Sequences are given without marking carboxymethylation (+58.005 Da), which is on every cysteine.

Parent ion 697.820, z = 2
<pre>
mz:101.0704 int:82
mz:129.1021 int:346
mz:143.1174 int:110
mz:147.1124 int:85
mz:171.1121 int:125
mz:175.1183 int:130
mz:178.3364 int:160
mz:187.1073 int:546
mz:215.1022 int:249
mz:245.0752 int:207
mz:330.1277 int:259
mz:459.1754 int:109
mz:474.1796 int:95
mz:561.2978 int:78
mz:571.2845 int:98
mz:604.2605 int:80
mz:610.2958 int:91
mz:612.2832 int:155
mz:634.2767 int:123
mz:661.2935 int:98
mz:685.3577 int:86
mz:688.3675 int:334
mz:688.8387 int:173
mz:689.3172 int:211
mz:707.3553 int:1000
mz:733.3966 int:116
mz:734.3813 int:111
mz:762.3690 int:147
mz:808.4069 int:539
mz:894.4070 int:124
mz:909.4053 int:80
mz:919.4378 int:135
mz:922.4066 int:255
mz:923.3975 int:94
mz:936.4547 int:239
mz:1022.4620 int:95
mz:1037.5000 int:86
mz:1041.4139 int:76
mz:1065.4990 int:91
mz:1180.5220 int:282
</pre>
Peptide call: DVDEQTPSTSSTK
Estimated confidence: secure, 99%
Other candidates: n/a
Mods: none
Molecular formula: C55H91N15O27
Intensity explained: 61%
Backbone bonds with an ion: 7 of 12
From protein: Uncharacterized protein CXorf51A (CXorf51A, A0A1B0GTR3)
Residues: 14-26
Organism: Homo sapiens
Measured neutral mass: 1393.625 Da
Peptide ends: one end was not made by the enzyme
What each peak is: [(147.11, "y1"), (610.30, "y6"), (707.36, "y7"), (808.41, "y8"), (936.45, "y9"), (1065.50, "y10"), (1180.52, "y11"), (215.10, "b2"), (330.13, "b3"), (459.18, "b4"), (129.10, "y1-H2O"), (919.44, "y9-NH3"), (187.11, "a2"), (689.32, "precursor-NH3++"), (245.08, "int. DE"), (474.18, "int. DEQT"), (101.07, "imm Q")]

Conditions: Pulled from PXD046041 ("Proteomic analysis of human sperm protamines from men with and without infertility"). Sample: Homo sapiens. Experimental condition: material: sperm; extract: acid-extracted protamines, gel bands of protamine 1 and 2. Digestion protease: trypsin. What were the spectra measured on? Orbitrap Fusion Lumos.